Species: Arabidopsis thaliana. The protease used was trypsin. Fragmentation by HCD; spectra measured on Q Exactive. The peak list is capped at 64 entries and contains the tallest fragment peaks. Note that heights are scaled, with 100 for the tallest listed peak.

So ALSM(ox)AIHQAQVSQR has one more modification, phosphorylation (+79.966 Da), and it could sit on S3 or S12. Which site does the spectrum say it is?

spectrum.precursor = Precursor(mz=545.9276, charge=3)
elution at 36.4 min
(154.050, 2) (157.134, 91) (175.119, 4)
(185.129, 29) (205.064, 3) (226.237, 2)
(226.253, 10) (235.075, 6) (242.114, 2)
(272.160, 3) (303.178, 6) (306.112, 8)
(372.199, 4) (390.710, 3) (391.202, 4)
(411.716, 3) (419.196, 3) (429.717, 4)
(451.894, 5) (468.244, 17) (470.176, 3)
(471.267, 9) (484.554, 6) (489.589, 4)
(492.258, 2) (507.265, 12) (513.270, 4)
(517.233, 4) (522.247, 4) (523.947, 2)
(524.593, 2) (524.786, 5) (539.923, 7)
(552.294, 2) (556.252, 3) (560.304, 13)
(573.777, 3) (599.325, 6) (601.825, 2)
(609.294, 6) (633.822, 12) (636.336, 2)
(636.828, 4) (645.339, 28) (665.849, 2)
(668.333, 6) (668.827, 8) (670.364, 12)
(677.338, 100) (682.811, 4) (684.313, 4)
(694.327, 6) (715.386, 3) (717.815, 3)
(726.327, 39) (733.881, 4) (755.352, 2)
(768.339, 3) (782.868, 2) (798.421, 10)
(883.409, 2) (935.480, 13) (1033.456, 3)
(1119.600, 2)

Assigned site S12: ALSM(ox)AIHQAQVS(ph)QR. It is S12, and not S3, that fits y8++ at 517.233, y10++ at 609.294 and y11++ at 682.811.

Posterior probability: 99%
Labelled peaks: {"157.134": "a2", "175.119": "y1", "185.129": "b2", "235.075": "int. SM(ox)", "272.160": "b3", "303.178": "y2", "306.112": "int. SM(ox)A", "372.199": "y3-H3PO4", "391.202": "a4", "419.196": "b4", "468.244": "y8-H3PO4++", "470.176": "y3", "471.267": "y4-H3PO4", "484.554": "y12+++", "513.270": "parent-H3PO4+++", "517.233": "y8++", "522.247": "y13+++", "524.593": "parent-CH4SO+++", "524.786": "y9-H3PO4++", "539.923": "parent-H2O+++", "560.304": "y10-H3PO4++", "573.777": "y9++", "599.325": "y5-H3PO4", "609.294": "y10++", "633.822": "y11-H3PO4++", "670.364": "y6-H3PO4", "677.338": "y12-H3PO4++", "682.811": "y11++", "694.327": "y12-CH4SO++", "717.815": "y12-NH3++", "726.327": "y12++", "733.881": "y13-H3PO4++", "768.339": "y6", "782.868": "y13++", "798.421": "y7-H3PO4", "935.480": "y8-H3PO4", "1033.456": "y8", "1119.600": "y10-H3PO4"}